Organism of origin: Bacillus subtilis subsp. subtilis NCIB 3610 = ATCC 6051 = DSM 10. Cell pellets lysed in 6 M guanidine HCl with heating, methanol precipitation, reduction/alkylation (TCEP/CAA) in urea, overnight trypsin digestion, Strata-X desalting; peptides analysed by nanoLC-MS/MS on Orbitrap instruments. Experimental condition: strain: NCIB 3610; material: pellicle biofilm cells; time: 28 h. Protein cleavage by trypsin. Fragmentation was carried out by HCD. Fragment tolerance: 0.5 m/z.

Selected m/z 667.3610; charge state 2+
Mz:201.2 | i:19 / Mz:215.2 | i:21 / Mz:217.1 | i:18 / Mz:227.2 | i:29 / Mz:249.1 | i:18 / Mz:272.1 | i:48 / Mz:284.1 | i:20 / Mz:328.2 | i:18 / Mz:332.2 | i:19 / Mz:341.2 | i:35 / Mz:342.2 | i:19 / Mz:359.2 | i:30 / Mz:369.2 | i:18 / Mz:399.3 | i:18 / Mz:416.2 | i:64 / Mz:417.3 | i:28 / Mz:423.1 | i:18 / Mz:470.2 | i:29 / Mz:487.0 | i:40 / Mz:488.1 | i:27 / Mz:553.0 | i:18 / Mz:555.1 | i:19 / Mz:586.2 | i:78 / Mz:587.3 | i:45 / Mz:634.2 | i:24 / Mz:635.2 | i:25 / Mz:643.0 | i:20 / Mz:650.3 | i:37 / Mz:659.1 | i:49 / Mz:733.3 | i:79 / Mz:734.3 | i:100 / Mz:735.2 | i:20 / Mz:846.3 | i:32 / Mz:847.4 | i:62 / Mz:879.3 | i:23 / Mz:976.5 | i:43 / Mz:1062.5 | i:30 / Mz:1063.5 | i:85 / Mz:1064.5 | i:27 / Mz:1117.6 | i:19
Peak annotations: 272.1 is b3; 359.2 is y3 or b4; 416.2 is y4; 470.2 is b5-H2O; 586.2 is y6; 659.1 is parent-NH3²⁺; 733.3 is y7; 846.3 is y8; 1062.5 is y10
Call: TGLSEIFGLGPSR
Match confidence: 0.99
Mods: none; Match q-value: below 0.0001; Protein: Asparagine synthetase [glutamine-hydrolyzing] 3 (asnO, O05272); Position in protein: 180-192; Precursor neutral mass: 1332.707 Da; Order not shown by the fragments: T1-L3, S4-E5, G8-L9, G10-R13